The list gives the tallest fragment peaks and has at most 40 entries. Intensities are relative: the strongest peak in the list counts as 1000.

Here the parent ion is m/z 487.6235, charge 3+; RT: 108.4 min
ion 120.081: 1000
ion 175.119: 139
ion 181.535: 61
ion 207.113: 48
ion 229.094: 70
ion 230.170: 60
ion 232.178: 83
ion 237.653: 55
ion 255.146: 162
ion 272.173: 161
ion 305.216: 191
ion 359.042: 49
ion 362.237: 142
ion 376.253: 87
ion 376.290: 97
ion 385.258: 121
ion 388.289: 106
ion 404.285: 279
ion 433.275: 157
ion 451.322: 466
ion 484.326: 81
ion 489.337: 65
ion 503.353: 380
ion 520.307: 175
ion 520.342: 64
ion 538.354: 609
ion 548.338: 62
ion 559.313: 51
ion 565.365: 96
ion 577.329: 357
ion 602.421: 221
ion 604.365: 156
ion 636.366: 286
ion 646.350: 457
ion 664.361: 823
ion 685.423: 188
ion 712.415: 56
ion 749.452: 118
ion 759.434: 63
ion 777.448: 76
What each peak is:
  175.119 y1 +R
  272.173 y2 +P
  385.258 y3 +L
  484.326 y4 +V
  712.415 y6 +NN
  404.285 b1 +[TMTpro]-V
  503.353 b2 +V
  602.421 b3 +V
  749.452 b4 +M[Oxidation]
  255.146 y2-NH3
  376.290 a1
  305.216 whole tag
Possible identities: {"[TMTpro]-VVVM[Oxidation]NNVLPR": 0.99}
Modified residues: a TMTpro tag on the N-terminus and oxidation on M4
Molecular formula: C58[13C]7H114N16[15N]2O17S
Calculated mass: 1459.8506 Da
Matched intensity: 25%
Bond coverage: 8 of 9
Precursor neutral mass: 1459.849 Da
Order taken from the database: none

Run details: organism=Mus musculus. The sample: strain: Ts65Dn x B6C3F1 offspring; material: cerebral cortex synaptic fraction; extract: Triton-insoluble synaptic fraction. Protein cleavage by trypsin. Mass spectrometer: Orbitrap Fusion.